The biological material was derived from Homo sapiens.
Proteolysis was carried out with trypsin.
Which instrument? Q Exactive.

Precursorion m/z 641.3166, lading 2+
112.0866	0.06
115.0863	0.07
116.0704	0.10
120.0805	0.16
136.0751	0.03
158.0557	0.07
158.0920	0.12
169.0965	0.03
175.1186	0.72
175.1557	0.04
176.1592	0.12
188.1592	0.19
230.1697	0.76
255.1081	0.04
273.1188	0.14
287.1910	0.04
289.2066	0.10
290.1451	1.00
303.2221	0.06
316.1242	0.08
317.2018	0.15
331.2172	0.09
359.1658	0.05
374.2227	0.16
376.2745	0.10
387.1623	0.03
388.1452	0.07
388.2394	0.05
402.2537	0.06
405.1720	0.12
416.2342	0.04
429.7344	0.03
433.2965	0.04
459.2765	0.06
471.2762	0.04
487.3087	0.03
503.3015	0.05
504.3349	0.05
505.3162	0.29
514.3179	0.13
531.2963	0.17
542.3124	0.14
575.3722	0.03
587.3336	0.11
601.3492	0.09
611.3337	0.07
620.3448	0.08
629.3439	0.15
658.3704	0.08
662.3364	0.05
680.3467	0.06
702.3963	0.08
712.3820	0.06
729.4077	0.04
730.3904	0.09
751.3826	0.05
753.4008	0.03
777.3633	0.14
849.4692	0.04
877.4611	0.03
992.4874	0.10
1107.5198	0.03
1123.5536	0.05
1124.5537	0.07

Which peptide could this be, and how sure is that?
(tmt)-SGPASTFN(deam)DR, very strong, 99%

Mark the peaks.
112.0866 = imm(R-NH3); 120.0805 = imm(F); 158.0920 = y1-NH3; 169.0965 = int PA; 175.1186 = y1; 230.1697 = whole tag; 273.1188 = y2-NH3; 289.2066 = a1; 290.1451 = y2; 317.2018 = b1; 374.2227 = b2; 387.1623 = y3-H2O; 388.1452 = y3-NH3; 405.1720 = y3; 471.2762 = b3; 514.3179 = a4; 542.3124 = b4; 601.3492 = a5; 611.3337 = b5-H2O; 629.3439 = b5; 702.3963 = a6; 712.3820 = b6-H2O; 730.3904 = b6; 849.4692 = a7; 877.4611 = b7; 992.4874 = b8; 1107.5198 = b9